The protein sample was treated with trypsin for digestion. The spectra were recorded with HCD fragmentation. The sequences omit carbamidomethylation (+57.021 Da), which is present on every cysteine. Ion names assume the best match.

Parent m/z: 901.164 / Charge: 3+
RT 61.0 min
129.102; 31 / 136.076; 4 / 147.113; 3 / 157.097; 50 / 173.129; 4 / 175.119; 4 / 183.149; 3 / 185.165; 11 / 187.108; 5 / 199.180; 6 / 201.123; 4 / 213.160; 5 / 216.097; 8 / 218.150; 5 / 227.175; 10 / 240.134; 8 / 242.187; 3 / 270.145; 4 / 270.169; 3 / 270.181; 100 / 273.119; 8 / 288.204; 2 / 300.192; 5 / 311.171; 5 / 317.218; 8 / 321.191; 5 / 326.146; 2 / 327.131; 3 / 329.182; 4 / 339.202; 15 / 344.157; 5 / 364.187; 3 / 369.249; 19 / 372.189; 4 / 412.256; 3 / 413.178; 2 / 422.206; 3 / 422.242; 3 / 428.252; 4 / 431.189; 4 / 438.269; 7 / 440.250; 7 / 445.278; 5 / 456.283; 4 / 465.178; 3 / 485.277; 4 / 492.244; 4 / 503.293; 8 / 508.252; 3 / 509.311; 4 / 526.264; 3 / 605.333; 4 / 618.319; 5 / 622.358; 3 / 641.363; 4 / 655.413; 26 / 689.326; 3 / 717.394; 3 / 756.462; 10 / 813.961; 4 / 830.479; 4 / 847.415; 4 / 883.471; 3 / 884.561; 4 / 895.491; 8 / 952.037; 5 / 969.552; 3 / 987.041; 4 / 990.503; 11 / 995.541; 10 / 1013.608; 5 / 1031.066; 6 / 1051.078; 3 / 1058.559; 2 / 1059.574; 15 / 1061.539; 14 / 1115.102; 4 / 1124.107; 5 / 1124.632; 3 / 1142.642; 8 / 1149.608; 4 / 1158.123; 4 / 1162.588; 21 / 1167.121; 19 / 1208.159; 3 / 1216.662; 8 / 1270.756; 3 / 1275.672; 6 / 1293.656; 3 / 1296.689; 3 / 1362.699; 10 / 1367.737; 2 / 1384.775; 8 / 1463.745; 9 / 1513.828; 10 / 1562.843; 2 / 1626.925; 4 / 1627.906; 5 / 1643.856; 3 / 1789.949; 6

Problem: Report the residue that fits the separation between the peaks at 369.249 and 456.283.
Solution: Peak-to-peak difference 87.034; matches serine (S), residue mass 87.032.

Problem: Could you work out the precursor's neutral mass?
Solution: 2700.470 Da; that is (m/z − 1.00728) times 3.

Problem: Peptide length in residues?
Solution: 24 residues long.

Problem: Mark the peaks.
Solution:
y1: 147.113
y2: 218.150
y3: 317.218
y4: 445.278
y6: 655.413
y7: 756.462
y8: 884.561
y9: 1013.608
y10: 1142.642
y12: 1384.775
y13: 1513.828
y14: 1626.925
y14^2: 813.961
y15: 1789.949
y15^2: 895.491
y16^2: 952.037
y17^2: 995.541
y18^2: 1031.066
y19^2: 1059.574
y21^2: 1167.121
y22^2: 1216.662
b1: 157.097
b2: 270.181
b3: 369.249
b4: 456.283
b6: 641.363
y2-NH3: 201.123
y3-NH3: 300.192
y4-NH3: 428.252
y10-H2O: 1124.632
y12-NH3: 1367.737
y17-NH3^2: 987.041
y19-NH3^2: 1051.078
y20-NH3^2: 1115.102
y21-H2O^2: 1158.123
y22-NH3^2: 1208.159
b4-H2O: 438.269
b10-NH3: 1058.559
a1: 129.102
a2: 242.187
int. LV-CO: 185.165
int. VS: 187.108
int. LV: 213.160
int. SQ: 216.097
int. SQG: 273.119
int. GASI: 329.182
int. PLQ: 339.202
int. SQGA: 344.157
int. SIY: 364.187
int. ENK: 372.189
int. LQVA: 412.256
int. TPLQ: 440.250
int. PLQVA: 509.311
imm. Y: 136.076

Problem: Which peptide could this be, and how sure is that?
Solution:
1. [Carbamyl]-LLVSQGASIYIENKEEKTPLQVAK	0.99

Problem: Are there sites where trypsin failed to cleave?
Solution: 2 left uncut: after K14 and K17.

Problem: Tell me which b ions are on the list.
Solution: b1, b2, b3, b4 and b6.

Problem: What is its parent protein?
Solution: 26S proteasome non-ATPase regulatory subunit 10 (PSMD10, O75832), residues 190 to 213.